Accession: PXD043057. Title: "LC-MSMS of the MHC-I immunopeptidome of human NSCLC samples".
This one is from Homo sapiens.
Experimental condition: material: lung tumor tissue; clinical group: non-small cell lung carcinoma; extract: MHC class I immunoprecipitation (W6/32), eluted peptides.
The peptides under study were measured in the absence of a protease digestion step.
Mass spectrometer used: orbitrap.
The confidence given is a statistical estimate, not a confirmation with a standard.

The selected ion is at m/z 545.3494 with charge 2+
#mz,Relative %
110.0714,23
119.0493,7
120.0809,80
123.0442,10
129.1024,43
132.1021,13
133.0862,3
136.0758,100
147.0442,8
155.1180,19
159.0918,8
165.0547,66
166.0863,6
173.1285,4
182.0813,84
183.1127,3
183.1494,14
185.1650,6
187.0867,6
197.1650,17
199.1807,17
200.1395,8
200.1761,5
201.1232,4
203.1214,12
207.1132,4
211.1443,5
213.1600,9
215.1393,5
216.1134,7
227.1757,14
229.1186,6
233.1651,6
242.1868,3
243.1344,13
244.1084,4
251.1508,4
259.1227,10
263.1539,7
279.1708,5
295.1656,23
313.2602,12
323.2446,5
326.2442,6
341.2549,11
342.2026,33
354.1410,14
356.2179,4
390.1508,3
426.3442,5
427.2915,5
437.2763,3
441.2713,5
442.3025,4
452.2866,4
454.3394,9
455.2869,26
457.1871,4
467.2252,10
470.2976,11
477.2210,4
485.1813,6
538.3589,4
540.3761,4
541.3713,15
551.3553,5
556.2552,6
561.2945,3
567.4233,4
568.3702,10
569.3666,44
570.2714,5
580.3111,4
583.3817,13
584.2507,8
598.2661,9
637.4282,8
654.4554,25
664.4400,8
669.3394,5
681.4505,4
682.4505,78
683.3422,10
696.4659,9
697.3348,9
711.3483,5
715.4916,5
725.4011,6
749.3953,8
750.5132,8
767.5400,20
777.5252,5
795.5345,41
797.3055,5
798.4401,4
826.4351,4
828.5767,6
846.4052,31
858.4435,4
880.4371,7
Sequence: KVLEVLLLY, firm
PTMs: none | Formula: C54H92N10O13 | Error: -0.3 ppm | Bond coverage: 6 of 8 | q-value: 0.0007 | Protein: Amphoterin-induced protein 2 (AMIGO2, Q86SJ2) | Protein positions: 141-149 | Precursor neutral mass: 1088.684 Da | Order not shown by the fragments: K1-L3
Explained peaks:
ion	m/z
imm Y	136.0758
y1	182.0813
a2	200.1761
b2-NH3	211.1443
y2	295.1656
a3	313.2602
b3-H2O	323.2446
VLL internal	326.2442
b3	341.2549
VLE internal	342.2026
VLEV internal	441.2713
a4	442.3025
b4-H2O	452.2866
LEVL internal	455.2869
b4	470.2976
a5	541.3713
b5-H2O	551.3553
b5	569.3666
a6	654.4554
b6-H2O	664.4400
b6	682.4505
a7	767.5400
b7-H2O	777.5252
b7	795.5345